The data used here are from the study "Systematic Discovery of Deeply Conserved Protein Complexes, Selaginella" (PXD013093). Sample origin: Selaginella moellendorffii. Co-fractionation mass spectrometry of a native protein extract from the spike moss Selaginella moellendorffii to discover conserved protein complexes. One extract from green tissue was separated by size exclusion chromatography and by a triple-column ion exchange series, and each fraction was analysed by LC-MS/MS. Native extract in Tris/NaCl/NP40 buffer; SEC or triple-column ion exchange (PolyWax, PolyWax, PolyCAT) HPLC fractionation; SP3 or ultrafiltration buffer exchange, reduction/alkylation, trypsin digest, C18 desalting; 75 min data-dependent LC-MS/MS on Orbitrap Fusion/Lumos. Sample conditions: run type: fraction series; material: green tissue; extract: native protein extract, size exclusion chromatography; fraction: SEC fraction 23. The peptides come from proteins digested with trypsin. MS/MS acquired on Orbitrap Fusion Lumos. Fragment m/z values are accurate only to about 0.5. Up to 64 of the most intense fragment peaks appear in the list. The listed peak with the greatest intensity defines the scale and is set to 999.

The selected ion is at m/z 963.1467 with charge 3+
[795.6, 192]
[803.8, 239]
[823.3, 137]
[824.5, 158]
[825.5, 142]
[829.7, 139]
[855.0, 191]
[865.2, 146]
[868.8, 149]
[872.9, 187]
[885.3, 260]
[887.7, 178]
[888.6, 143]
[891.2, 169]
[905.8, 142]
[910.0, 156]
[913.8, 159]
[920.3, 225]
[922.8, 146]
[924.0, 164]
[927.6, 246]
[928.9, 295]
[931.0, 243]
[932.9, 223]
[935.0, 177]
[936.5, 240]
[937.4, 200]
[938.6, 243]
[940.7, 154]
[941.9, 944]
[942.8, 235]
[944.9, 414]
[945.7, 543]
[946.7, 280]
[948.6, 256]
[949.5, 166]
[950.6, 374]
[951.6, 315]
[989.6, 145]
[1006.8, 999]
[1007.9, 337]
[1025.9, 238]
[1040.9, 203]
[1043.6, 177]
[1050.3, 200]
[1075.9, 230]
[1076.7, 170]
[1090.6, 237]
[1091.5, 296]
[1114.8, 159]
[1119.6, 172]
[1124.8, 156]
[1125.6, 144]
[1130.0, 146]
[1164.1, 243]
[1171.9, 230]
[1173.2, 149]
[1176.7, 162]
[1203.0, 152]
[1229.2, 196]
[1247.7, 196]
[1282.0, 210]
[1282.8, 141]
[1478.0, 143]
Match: IGISLDGFWYEPVYQIPQDVAASYR
Probability correct: 90%
Chemical formula: C136H195N31O39 | Theoretical neutral mass: 2886.4228 Da | Precursor mass error: -1.6 ppm | Bond coverage: 6 of 24 | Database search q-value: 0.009 | From protein: beta-glucosidase (SELMODRAFT_151109, D8RYS2) | Protein positions: 249-273 | Measured neutral mass: 2886.418 Da | Order not fixed by the main ion series: I1-W9, P12-Y14, P17-R25
Fragment matches:
[795.6, 192] <unassigned>
[803.8, 239] <y14(2+)>
[823.3, 137] <unassigned>
[824.5, 158] <unassigned>
[825.5, 142] <unassigned>
[829.7, 139] <unassigned>
[855.0, 191] <unassigned>
[865.2, 146] <unassigned>
[868.8, 149] <y15(2+)>
[872.9, 187] <unassigned>
[885.3, 260] <unassigned>
[887.7, 178] <unassigned>
[888.6, 143] <unassigned>
[891.2, 169] <unassigned>
[905.8, 142] <unassigned>
[910.0, 156] <unassigned>
[913.8, 159] <unassigned>
[920.3, 225] <unassigned>
[922.8, 146] <unassigned>
[924.0, 164] <unassigned>
[927.6, 246] <unassigned>
[928.9, 295] <unassigned>
[931.0, 243] <unassigned>
[932.9, 223] <unassigned>
[935.0, 177] <unassigned>
[936.5, 240] <unassigned>
[937.4, 200] <unassigned>
[938.6, 243] <unassigned>
[940.7, 154] <unassigned>
[941.9, 944] <b16(2+)>
[942.8, 235] <unassigned>
[944.9, 414] <unassigned>
[945.7, 543] <unassigned>
[946.7, 280] <unassigned>
[948.6, 256] <unassigned>
[949.5, 166] <unassigned>
[950.6, 374] <unassigned>
[951.6, 315] <unassigned>
[989.6, 145] <b9>
[1006.8, 999] <y9>
[1007.9, 337] <y9 13C>
[1025.9, 238] <unassigned>
[1040.9, 203] <unassigned>
[1043.6, 177] <unassigned>
[1050.3, 200] <unassigned>
[1075.9, 230] <unassigned>
[1076.7, 170] <unassigned>
[1090.6, 237] <unassigned>
[1091.5, 296] <unassigned>
[1114.8, 159] <unassigned>
[1119.6, 172] <y10>
[1124.8, 156] <unassigned>
[1125.6, 144] <unassigned>
[1130.0, 146] <unassigned>
[1164.1, 243] <unassigned>
[1171.9, 230] <unassigned>
[1173.2, 149] <unassigned>
[1176.7, 162] <unassigned>
[1203.0, 152] <unassigned>
[1229.2, 196] <unassigned>
[1247.7, 196] <y11>
[1282.0, 210] <unassigned>
[1282.8, 141] <unassigned>
[1478.0, 143] <unassigned>